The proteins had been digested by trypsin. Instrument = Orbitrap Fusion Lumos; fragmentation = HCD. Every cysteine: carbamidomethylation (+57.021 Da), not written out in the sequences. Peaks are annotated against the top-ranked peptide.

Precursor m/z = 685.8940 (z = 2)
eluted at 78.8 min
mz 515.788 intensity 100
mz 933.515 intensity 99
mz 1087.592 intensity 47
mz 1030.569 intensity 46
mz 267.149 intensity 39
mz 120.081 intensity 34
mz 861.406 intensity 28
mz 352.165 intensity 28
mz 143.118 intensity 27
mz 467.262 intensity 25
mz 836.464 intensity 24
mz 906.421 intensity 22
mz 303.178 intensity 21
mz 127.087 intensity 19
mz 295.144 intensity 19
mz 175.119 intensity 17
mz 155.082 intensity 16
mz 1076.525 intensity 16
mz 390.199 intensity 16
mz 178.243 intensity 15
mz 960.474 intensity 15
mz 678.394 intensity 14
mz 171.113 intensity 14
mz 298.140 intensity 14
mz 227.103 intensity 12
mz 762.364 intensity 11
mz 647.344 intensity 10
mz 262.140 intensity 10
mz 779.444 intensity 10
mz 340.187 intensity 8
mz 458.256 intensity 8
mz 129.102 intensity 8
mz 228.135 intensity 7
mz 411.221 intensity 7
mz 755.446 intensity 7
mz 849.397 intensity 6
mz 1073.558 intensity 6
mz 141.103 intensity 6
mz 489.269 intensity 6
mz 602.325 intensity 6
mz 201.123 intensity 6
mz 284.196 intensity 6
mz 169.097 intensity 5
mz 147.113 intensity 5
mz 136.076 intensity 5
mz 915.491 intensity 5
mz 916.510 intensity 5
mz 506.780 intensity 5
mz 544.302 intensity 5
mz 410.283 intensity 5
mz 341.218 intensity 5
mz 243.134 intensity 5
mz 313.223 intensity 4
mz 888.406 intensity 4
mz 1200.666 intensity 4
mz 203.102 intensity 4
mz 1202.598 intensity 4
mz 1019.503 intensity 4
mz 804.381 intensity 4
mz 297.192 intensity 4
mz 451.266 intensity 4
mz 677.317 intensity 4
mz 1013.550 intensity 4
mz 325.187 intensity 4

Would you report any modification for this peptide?
None to report.

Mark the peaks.
127.087 internal GP-CO | 136.076 immonium Y | 143.118 a2 | 155.082 internal GP | 171.113 b2 | 175.119 y1 | 228.135 internal GGL | 284.196 b3 | 313.223 a4 | 341.218 b4 | 451.266 y3 | 458.256 y9-H2O++ | 467.262 y9++ | 506.780 y10-H2O++ | 515.788 y10++ | 544.302 y11++ | 678.394 y6 | 779.444 y7 | 836.464 y8 | 933.515 y9 | 1013.550 y10-NH3 | 1030.569 y10 | 1087.592 y11 | 1200.666 y12

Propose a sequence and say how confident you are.
GLLGPPGTGGLYIR
Est. probability: 99%
Other possibilities: none close

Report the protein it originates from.
cysteine desulfurase (Moth_1403, Q2RIM3), residues 200 to 213; it is shared, with other genes numbering 1.

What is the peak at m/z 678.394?
The signal at m/z 678.394 corresponds to y6, namely the last 6 residues (GGLYIR), charge 1+.

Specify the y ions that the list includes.
y1, y3, y6, y7, y8, y9, y10, y11 and y12.

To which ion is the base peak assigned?
For m/z 515.788, the assignment is y10++: the last 10 residues (PPGTGGLYIR), charge 2+.